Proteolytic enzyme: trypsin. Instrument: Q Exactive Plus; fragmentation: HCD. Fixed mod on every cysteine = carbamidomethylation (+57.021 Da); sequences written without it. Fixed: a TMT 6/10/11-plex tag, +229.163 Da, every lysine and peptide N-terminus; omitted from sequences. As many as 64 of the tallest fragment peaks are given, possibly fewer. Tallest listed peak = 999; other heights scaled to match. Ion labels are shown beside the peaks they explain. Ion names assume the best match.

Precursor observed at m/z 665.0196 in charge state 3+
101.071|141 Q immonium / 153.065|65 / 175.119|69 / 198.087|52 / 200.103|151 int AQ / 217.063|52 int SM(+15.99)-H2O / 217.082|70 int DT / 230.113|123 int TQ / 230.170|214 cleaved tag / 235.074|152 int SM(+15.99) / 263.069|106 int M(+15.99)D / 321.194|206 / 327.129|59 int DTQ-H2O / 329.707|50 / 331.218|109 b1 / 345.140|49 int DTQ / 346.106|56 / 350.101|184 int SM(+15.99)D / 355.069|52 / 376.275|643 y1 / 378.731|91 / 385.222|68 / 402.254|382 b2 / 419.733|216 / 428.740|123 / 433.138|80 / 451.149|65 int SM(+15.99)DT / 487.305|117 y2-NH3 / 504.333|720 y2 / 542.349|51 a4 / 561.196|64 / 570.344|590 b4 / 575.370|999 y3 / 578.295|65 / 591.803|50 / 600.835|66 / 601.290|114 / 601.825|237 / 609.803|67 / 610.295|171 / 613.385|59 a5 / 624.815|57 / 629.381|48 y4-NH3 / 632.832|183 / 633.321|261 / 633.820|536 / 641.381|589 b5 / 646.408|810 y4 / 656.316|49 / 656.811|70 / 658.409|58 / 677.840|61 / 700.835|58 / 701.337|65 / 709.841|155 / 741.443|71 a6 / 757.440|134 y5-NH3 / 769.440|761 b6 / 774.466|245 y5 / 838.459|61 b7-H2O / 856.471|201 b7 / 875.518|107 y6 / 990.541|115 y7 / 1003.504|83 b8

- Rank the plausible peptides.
  TAPAAQSM(+15.99)DTQAAQK
Est. probability: 99%
Other contenders: none found

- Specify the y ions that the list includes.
  y1, y2, y3, y4, y5, y6 and y7.

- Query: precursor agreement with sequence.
  Calculated m/z 665.0190 implies an error of +0.9 ppm.